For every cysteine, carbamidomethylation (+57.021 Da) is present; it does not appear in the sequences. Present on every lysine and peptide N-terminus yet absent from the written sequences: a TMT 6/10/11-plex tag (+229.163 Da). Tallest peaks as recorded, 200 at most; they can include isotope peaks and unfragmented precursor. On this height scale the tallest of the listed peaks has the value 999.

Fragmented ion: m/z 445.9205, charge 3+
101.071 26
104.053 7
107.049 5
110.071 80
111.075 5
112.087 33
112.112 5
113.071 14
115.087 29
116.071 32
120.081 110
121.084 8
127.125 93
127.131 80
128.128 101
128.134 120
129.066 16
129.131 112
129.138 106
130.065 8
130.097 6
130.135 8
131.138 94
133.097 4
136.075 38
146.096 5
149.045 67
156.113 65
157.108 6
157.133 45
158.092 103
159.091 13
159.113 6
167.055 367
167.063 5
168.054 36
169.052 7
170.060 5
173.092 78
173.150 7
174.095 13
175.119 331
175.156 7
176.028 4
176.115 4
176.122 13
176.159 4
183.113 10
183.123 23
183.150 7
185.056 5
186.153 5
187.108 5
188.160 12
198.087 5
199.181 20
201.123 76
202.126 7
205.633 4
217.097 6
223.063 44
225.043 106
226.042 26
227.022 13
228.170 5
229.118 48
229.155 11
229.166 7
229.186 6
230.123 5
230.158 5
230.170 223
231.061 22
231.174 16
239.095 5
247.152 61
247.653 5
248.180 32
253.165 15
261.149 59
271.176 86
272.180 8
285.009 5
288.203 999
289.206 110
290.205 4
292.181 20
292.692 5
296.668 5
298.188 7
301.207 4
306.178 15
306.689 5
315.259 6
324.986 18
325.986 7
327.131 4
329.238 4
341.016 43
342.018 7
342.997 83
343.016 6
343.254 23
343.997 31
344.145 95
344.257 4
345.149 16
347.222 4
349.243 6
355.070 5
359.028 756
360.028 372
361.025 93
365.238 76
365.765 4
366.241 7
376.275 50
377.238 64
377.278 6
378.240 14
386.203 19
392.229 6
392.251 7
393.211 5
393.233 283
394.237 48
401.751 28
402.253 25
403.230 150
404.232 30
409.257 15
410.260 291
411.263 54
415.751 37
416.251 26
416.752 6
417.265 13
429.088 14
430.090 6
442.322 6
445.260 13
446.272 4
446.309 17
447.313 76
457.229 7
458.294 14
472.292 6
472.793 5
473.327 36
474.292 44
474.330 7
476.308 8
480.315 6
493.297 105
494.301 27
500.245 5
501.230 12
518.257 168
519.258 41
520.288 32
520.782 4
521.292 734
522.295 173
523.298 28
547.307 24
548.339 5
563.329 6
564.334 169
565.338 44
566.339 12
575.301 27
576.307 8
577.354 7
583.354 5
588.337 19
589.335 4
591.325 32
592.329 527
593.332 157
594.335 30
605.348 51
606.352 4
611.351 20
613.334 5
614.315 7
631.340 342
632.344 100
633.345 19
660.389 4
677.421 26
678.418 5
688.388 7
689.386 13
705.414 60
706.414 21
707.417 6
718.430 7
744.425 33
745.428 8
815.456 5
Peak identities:
  175.119 y1
  288.203 y2
  403.230 y3
  518.257 y4
  631.340 y5
  744.425 y6
  815.456 y7
  393.233 b1
  521.292 b2
  592.329 b3
  705.414 b4
  157.108 y1-H2O
  158.092 y1-NH3
  271.176 y2-NH3
  386.203 y3-NH3
  500.245 y4-H2O
  501.230 y4-NH3
  613.334 y5-H2O
  614.315 y5-NH3
  575.301 b3-NH3
  688.388 b4-NH3
  365.238 a1
  493.297 a2
  564.334 a3
  677.421 a4
  201.123 internal LD-CO
  229.118 internal LD
  231.061 internal DD
  344.145 internal LDD
  457.229 internal ILDD
  101.071 imm Q
  112.087 imm R-NH3
  136.075 imm Y
  230.170 tag ion
  127.125 reporter
  127.131 reporter
  128.128 reporter
  128.134 reporter
  129.131 reporter
  129.138 reporter
  130.135 reporter
  131.138 reporter
  202.126 internal LD-CO 13C
  231.174 tag ion 13C
  272.180 y2-NH3 13C
  289.206 y2 13C
  345.149 internal LDD 13C
  366.241 a1 13C
  394.237 b1 13C
  404.232 y3 13C
  494.301 a2 13C
  519.258 y4 13C
  522.295 b2 13C
  523.298 b2 13C2
  565.338 a3 13C
  566.339 a3 13C2
  576.307 b3-NH3 13C
  593.332 b3 13C
  594.335 b3 13C2
  632.344 y5 13C
  633.345 y5 13C2
  706.414 b4 13C
  707.417 b4 13C2
  745.428 y6 13C
Likeliest peptide: YQAILDDLR
Match probability: 99%
Also possible: none in contention
PTMs: only the fixed ones; Chemical formula: C57[13C]4H99N14[15N]O18; Theoretical neutral mass: 1334.7397 Da; Precursor error: -0.0 ppm; Share of listed intensity explained: 60%; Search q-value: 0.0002; Protein match: Keratin 18a, tandem duplicate 1 (krt18a.1, I3JRH6); Observed mass: 1334.740 Da; Residues the ladder does not order: none

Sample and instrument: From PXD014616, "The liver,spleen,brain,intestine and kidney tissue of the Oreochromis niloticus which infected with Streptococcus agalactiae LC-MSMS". Sample: Oreochromis niloticus niloticus. Conditions of this sample: fraction: 10. Enzymatic digestion was performed using trypsin. The spectra come from Q Exactive, and fragmentation was by HCD.